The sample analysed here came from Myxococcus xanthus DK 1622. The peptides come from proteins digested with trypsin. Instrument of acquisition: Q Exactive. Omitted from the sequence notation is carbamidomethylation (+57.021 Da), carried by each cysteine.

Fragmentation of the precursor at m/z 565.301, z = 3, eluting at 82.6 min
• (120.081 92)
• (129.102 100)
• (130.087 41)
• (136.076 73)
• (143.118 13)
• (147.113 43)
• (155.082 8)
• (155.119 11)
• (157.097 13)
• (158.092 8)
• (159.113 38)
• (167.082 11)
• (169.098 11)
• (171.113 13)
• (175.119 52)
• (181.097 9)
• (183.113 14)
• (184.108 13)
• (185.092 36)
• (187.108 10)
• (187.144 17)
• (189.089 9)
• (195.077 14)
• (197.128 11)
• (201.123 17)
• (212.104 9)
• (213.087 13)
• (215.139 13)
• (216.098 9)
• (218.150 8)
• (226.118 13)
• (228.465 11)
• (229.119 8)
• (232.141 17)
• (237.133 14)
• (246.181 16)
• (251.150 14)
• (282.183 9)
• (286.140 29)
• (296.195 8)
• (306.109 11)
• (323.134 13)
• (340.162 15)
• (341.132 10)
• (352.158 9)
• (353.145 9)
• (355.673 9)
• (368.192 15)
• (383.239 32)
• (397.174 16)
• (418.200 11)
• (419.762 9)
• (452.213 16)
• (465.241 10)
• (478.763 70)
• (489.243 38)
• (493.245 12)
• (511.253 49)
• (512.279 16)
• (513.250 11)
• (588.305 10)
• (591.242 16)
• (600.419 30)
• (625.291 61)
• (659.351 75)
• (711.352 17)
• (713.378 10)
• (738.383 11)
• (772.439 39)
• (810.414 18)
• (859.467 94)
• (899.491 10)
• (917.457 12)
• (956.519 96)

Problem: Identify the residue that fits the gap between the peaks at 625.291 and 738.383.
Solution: The separation is 113.092, consistent with leucine or isoleucine (L/I) at residue mass 113.084.

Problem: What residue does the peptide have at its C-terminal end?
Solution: Lysine (K)

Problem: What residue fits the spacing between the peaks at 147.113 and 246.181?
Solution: The residue matching the gap of 99.068 is valine (V), residue mass 99.068.

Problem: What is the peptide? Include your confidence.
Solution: NPQGLDIPSLFEHVK (almost certain)

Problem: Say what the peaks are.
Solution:
  147.113 y1
  246.181 y2
  383.239 y3
  512.279 y4
  659.351 y5
  772.439 y6
  859.467 y7
  956.519 y8
  478.763 y8++
  212.104 b2
  340.162 b3
  625.291 b6
  738.383 b7
  129.102 y1-H2O
  130.087 y1-NH3
  195.077 b2-NH3
  323.134 b3-NH3
  493.245 b5-NH3
  184.108 a2
  143.118 internal GL-CO
  157.097 internal PS-CO
  167.082 internal PS-H2O
  171.113 internal GL
  183.113 internal SL-H2O
  185.092 internal PS
  201.123 internal SL
  226.118 internal PQ
  229.119 internal LD
  237.133 internal HV
  286.140 internal GLD
  511.253 internal PQGLD
  120.081 imm. F

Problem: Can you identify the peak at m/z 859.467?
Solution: m/z 859.467 corresponds to y7, i.e. the last 7 residues (SLFEHVK), charge 1+.

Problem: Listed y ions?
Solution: y1, y2, y3, y4, y5, y6, y7 and y8.